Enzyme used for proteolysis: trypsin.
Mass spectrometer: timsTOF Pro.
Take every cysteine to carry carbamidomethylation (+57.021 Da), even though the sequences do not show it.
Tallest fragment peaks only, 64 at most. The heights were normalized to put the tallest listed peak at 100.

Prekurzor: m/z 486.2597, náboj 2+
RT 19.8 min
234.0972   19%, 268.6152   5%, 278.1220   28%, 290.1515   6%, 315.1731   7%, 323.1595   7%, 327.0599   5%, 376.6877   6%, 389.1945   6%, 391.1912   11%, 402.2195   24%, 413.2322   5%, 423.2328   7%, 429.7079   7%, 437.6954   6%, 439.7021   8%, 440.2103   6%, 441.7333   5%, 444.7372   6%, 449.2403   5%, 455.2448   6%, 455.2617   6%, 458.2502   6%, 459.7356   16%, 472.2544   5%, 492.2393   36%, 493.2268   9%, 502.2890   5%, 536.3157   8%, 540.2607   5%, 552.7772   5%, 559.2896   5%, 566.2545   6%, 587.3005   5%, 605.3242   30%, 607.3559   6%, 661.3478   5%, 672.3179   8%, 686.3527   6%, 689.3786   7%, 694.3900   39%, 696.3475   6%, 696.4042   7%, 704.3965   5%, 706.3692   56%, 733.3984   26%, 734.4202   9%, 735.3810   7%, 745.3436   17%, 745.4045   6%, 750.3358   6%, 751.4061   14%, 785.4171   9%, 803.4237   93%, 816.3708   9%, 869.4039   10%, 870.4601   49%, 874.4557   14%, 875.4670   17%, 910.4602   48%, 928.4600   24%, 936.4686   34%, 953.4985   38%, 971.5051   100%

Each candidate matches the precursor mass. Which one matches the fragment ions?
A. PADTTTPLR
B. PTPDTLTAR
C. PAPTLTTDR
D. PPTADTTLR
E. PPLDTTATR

It's C: PAPTLTTDR. How many b and y ions does each candidate match? 3 for A, 1 for B, 7 for C, 2 for D and 2 for E.

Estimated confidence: 99%
Marked peaks: y(7) at 803.4237, y(6) at 706.3692, y(4) at 492.2393, y(5) at 605.3242, y(7)++ at 402.2195, y(8) at 874.4557, y(3) at 391.1912, y(7)-H2O at 785.4171